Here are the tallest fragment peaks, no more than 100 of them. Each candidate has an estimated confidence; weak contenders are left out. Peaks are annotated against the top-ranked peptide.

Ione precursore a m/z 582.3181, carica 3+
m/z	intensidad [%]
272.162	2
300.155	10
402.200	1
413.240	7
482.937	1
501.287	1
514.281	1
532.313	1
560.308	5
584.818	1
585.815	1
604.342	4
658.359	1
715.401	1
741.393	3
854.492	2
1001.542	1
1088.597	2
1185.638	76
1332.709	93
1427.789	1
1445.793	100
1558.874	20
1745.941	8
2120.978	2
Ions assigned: y4 (604.342), y6 +IH (854.492), y7²⁺ +F (501.287), y8 +S (1088.597), y9 +P (1185.638), y10 +F (1332.709), y11 +L (1445.793), y12 +I (1558.874), b3 +DAI (300.155), b4 +L (413.240), b5 +F (560.308), y11-H2O (1427.789), a3 (272.162), a5 (532.313)
Candidate: DAILFPSFIHSQK[+86.0368]R
How sure: 60%
Other candidates: DALLFPSFIHSQK[+86.0368]R (confidence 30%)
Neutral mass: 1743.932 Da

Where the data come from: The sample was taken from Mus musculus. Experimental condition: material: kidney. Cleaved with trypsin. These spectra were measured on timsTOF Pro. Multiply charged fragments may be listed at their singly charged m/z, since the data were charge-deconvoluted.